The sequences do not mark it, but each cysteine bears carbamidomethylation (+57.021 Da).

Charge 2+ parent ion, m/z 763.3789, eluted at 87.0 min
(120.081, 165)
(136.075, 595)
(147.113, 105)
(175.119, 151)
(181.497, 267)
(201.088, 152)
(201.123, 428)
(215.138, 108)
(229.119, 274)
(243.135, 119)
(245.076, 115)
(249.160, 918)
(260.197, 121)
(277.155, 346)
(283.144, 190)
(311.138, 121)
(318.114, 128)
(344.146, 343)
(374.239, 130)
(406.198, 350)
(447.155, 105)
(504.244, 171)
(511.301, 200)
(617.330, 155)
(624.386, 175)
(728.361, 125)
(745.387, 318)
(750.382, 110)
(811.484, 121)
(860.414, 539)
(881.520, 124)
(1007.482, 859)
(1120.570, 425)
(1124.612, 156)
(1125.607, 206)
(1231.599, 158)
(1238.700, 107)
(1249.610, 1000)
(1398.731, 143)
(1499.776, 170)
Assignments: y1 = 175.12, y4 = 504.24, y5 = 617.33, y6 = 745.39, y7 = 860.41, y8 = 1007.48, y9 = 1120.57, y10 = 1249.61, b2 = 277.16, b3 = 406.20, y6-NH3 = 728.36, y10-H2O = 1231.60, a2 = 249.16, int EA = 201.09, int IE-CO = 215.14, int IE = 243.14, immonium F = 120.08, immonium Y = 136.08
Possible identities:
1. YIELFDQIEEAR (very high, 99%)
Modified residues: none | Matched intensity: 63% | Cleavages seen: 8 of 11 | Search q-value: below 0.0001 | Source protein: DnaJ C terminal region domain-containing protein (TGME49_207760, A0A125YH97) | Order not shown by the fragments: Y1-I2, E9-A11

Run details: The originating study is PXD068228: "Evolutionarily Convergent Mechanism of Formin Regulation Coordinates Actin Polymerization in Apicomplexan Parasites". The sample is from Toxoplasma gondii ME49. Conditions of this sample: strain: ME49; extract: in-gel tryptic digest. The protein sample was treated with trypsin for digestion. The instrument in this experiment was Orbitrap Eclipse.